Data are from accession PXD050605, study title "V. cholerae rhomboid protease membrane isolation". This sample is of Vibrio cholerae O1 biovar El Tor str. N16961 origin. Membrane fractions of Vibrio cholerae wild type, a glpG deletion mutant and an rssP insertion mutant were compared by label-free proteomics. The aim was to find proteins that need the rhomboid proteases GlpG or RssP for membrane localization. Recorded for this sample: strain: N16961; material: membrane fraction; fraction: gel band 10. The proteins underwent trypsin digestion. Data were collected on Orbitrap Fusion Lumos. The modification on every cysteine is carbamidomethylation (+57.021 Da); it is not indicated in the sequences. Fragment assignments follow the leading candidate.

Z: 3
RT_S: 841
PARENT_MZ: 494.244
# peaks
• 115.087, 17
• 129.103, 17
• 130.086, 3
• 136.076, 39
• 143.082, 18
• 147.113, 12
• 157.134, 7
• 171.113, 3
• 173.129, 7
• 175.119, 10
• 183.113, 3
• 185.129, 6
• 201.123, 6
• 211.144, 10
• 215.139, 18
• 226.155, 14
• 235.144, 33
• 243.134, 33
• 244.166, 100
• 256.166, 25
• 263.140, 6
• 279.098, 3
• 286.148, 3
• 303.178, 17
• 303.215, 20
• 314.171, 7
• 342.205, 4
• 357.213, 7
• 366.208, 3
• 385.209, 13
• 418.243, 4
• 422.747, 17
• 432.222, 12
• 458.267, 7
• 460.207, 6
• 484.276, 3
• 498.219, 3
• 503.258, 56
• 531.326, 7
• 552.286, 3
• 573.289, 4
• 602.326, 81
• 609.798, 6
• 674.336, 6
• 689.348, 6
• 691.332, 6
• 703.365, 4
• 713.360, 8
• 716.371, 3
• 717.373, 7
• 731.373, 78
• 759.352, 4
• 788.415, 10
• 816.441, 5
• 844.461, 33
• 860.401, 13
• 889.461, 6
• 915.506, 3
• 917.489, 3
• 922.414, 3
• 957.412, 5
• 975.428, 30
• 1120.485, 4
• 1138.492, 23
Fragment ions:
mz,ion
147.113,y1 +K
244.166,y2 +P
703.365,y6
816.441,y7 +L
917.489,y8 +T
552.286,y10²⁺ +GE
609.798,y11²⁺ +D
691.332,y12²⁺ +Y
263.140,b2 +VY
129.103,y1-H2O
130.086,y1-NH3
226.155,y2-H2O
235.144,a2
357.213,internal LKD
460.207,internal KDTD
136.076,imm(Y)
Possible identities:
1. VYDGETLKDTDPK	99%
Modified residues: none
Molecular formula: C64H101N15O25
Explained intensity: 28%
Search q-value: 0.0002
Species: Vibrio cholerae
Observed mass: 1479.710 Da
Residues whose order the peaks leave open: G4-E5, K8-D11
Probable co-eluting peptide: AALEVAEQR, charge 2, m/z 493.77; its peaks: b2 143.082, y1 175.119, b3 256.166, y2 303.178, b4 385.209, y3 432.222, b5 484.276, y4 503.258, y5 602.326, y6 731.373